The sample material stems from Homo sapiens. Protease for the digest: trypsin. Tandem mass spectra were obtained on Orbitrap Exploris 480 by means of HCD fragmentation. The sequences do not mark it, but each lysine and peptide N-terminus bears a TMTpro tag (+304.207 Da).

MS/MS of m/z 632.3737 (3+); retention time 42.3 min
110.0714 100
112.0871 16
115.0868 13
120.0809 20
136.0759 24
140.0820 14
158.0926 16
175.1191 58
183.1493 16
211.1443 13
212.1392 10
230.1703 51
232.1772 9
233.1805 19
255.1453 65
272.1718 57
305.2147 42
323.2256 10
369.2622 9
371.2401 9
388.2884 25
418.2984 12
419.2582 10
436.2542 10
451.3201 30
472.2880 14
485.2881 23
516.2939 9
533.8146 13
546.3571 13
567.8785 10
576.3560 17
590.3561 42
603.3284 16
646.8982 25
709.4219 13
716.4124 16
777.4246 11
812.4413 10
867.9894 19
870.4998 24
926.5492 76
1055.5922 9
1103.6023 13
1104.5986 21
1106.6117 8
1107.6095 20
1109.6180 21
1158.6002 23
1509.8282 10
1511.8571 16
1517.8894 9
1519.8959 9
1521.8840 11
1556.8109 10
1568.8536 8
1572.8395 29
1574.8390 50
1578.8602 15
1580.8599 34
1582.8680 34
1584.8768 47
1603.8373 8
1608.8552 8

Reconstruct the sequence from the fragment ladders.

Charge 3+ and m/z 632.3737 put the neutral mass of the precursor at 1894.099 Da.

The y ions, taken from the C-terminus, build up from water plus a proton (19.018):
y1 175.1191: +156.1013 = R
y2 272.1718: +97.0527 = P
y3 371.2401: +99.0683 = V
y4 472.2880: +101.0479 = T
y5 603.3284: +131.0404 = M
y6 716.4124: +113.0840 = L/I
y8 926.5492: +210.1368 = a gap (could be L/I + P, in either order)
y9 1055.5922: +129.0430 = E
y10 1158.6002: +103.0080 = C
MH+ minus the last y ion: 736.51 = K(+304.21) with the terminal +304.21

So far the sequence reads KCE[gap 210.1368]LMTVPR, with masses in place of the unread parts. Each L may be isoleucine.

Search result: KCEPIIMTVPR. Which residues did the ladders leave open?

PI accounts for the 210.1368 gap (calc. 210.137).
The peptide's calculated mass is 1894.103 Da.

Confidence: 99%
Annotation: 175.1191 y1 | 272.1718 y2 | 371.2401 y3 | 472.2880 y4 | 603.3284 y5 | 716.4124 y6 | 926.5492 y8 | 1055.5922 y9 | 1158.6002 y10 | 369.2622 b1^2+ | 485.2881 b3^2+ | 533.8146 b4^2+ | 590.3561 b5^2+ | 646.8982 b6^2+ | 158.0926 y1-17 | 255.1453 y2-17 | 112.0871 Imm-R-17 | 305.2147 whole tag